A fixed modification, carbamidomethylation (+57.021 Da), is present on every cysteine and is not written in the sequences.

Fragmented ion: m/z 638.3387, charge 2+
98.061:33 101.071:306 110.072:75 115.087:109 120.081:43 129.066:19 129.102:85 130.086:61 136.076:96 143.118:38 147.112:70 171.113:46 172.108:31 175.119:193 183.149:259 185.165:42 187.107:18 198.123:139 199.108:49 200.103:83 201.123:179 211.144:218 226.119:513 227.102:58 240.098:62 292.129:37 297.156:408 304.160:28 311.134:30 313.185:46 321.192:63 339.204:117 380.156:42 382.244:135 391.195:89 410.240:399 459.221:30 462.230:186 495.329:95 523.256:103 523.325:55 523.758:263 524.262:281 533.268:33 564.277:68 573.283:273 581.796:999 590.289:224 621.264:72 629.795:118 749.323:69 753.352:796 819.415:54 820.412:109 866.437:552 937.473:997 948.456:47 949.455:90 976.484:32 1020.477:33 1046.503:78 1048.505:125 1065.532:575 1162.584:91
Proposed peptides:
- LPQAIYQASER [almost certain, 99%]
PTMs: none
Calculated monoisotopic mass: 1274.6619 Da
Error: +0.7 ppm
Explained intensity: 79%
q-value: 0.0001
Observed mass: 1274.663 Da
Residues the ladder does not order: none
Interpreted peaks:
* 175.119 = y1
* 304.160 = y2
* 391.195 = y3
* 462.230 = y4
* 590.289 = y5
* 753.352 = y6
* 866.437 = y7
* 937.473 = y8
* 1065.532 = y9
* 533.268 = y9(2+)
* 1162.584 = y10
* 581.796 = y10(2+)
* 211.144 = b2
* 339.204 = b3
* 410.240 = b4
* 523.325 = b5
* 1048.505 = y9-NH3
* 524.262 = y9-H2O(2+)
* 573.283 = y10-NH3(2+)
* 321.192 = b3-H2O
* 183.149 = a2
* 382.244 = a4
* 495.329 = a5
* 172.108 = int QA-CO
* 198.123 = int PQ-CO
* 200.103 = int QA
* 226.119 = int PQ
* 292.129 = int YQ
* 297.156 = int PQA
* 313.185 = int QAI
* 101.071 = imm(Q)
* 136.076 = imm(Y)

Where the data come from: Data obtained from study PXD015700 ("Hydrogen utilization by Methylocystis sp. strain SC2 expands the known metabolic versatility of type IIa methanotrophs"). Organism: Methylocystis hydrogenophila. Sample conditions: strain: SC2; material: cells. The proteins had been digested by trypsin. Acquired on Q Exactive.